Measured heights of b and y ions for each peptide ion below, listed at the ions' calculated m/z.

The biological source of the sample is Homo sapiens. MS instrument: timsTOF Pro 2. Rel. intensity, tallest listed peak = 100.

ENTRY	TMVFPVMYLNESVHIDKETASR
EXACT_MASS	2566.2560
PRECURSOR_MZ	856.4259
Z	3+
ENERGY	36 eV
MZ  INTENSITY  ion
233.095  48  b2
332.164  23  b3
434.236  23  y4
479.232  32  b4
675.353  5  b6
691.373  22  y6
743.368  36  y13++
799.910  25  y14++
806.394  25  b7
806.400  25  y7
881.439  28  b15++
881.442  36  y15++
919.484  20  y8
946.962  40  y16++
996.496  13  y17++
1045.023  100  y18++
1118.557  20  y19++
1168.091  31  y20++
1233.611  5  y21++

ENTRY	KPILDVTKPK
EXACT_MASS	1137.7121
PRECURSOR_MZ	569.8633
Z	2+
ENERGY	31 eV
MZ  INTENSITY  ion
226.155  99  b2
244.166  100  y2
339.239  64  b3
372.261  51  y3
452.323  48  b4
473.308  50  y4
567.350  54  b5
572.377  77  y5
666.419  58  b6
687.404  43  y6
767.466  37  b7
800.488  67  y7
895.561  62  b8
913.572  63  y8
1010.624  79  y9

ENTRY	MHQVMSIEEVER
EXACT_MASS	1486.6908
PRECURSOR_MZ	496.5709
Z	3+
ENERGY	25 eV
MZ  INTENSITY  ion
269.107  13  b2
304.162  21  y2
331.161  8  y5++
357.657  9  b6++
387.703  13  y6++
397.165  19  b3
403.230  16  y3
414.199  8  b7++
478.720  12  b8++
496.234  20  b4
532.273  24  y4
627.274  14  b5
661.315  100  y5
714.306  18  b6
774.399  7  y6
827.390  8  b7
861.431  12  y7
956.433  7  b8
992.472  5  y8
1085.475  6  b9

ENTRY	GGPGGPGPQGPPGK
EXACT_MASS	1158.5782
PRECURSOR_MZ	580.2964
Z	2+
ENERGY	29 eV
MZ  INTENSITY  ion
204.134  21  y2
301.187  35  y3
326.146  54  b5
398.240  37  y4
423.199  29  b6
455.261  48  y5
480.220  18  b7
577.273  13  b8
680.373  27  y7
705.331  31  b9
737.394  29  y8
762.353  23  b10
834.447  100  y9
859.406  22  b11
891.468  67  y10
948.490  30  y11
956.458  5  b12
1013.480  17  b13
1045.542  9  y12

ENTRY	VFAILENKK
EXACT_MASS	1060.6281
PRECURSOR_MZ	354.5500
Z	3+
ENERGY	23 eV
MZ  INTENSITY  ion
275.208  66  y2
372.734  67  y6++
389.251  55  y3
408.253  52  y7++
431.265  69  b4
481.787  43  y8++
518.293  66  y4
631.377  100  y5
744.461  35  y6
815.499  10  y7

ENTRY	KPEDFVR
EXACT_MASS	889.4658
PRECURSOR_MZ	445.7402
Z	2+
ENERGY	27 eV
MZ  INTENSITY  ion
355.198  7  b3
421.256  13  y3
470.225  6  b4
536.283  16  y4
617.293  12  b5
665.325  26  y5
716.361  4  b6
762.378  100  y6

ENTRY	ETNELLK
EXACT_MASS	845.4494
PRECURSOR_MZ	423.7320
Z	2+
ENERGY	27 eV
MZ  INTENSITY  ion
260.197  62  y2
345.140  27  b3
373.281  46  y3
502.324  34  y4
616.366  100  y5
700.351  22  b6
717.414  60  y6

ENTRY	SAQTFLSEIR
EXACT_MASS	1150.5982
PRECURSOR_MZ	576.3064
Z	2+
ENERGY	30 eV
MZ  INTENSITY  ion
287.135  25  b3
288.203  10  y2
388.183  24  b4
417.246  20  y3
504.278  24  y4
535.251  15  b5
617.362  87  y5
648.335  5  b6
735.367  11  b7
764.430  100  y6
865.478  95  y7
977.494  7  b9
993.536  25  y8

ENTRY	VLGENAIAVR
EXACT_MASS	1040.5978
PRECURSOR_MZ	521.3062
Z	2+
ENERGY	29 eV
MZ  INTENSITY  ion
213.160  10  b2
270.181  10  b3
345.224  16  y3
513.267  9  b5
584.304  7  b6
772.431  14  y7
829.453  100  y8
942.537  14  y9

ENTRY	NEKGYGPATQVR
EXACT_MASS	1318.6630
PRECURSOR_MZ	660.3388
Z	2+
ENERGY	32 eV
MZ  INTENSITY  ion
649.294  43  b6
728.405  40  y7
817.384  100  b8
891.468  45  y8
948.490  90  y9

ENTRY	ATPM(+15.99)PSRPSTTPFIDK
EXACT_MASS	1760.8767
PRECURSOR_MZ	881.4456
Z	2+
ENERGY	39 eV
MZ  INTENSITY  ion
262.140  86  y2
375.224  12  y3
417.180  46  b4
619.345  100  y5
757.366  68  b7
1005.525  59  y9
1143.546  12  b11
1345.711  36  y12